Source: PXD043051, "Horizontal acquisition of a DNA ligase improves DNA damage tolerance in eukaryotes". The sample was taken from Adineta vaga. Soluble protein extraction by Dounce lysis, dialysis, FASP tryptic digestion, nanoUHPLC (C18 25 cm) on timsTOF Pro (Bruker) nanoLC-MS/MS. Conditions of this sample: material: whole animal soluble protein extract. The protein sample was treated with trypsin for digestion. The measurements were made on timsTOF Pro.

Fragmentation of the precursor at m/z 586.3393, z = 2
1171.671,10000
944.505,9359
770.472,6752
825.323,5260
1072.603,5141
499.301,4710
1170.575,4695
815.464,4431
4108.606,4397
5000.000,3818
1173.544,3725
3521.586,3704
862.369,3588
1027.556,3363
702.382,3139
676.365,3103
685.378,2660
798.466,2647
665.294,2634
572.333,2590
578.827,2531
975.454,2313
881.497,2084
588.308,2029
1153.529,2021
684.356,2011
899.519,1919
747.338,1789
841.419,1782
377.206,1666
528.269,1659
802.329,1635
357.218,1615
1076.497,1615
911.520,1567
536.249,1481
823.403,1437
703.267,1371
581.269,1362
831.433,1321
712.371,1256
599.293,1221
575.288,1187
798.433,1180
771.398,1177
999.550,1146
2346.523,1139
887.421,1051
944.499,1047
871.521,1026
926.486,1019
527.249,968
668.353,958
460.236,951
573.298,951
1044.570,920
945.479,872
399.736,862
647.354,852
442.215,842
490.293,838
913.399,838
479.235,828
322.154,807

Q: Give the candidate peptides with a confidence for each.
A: VKELEAQINK (near certain, 99%)

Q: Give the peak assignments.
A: 1171.671 [precursor] | 944.505 [y8] | 1072.603 [y9] | 815.464 [y7] | 702.382 [y6] | 357.218 [b3] | 911.520 [b8] | 798.433 [b7] | 926.486 [y8-H2O]

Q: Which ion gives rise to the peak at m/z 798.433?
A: m/z 798.433 is b7: the first 7 residues (VKELEAQ), charge 1+.

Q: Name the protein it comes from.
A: Structural maintenance of chromosomes protein (BJG266_LOCUS27643, A0A814VCH5, Adineta steineri), residues 293 to 302 (other genes whose proteins hold it: 5).

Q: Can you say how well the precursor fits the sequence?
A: Calculated m/z 586.3377 implies an error of +2.7 ppm.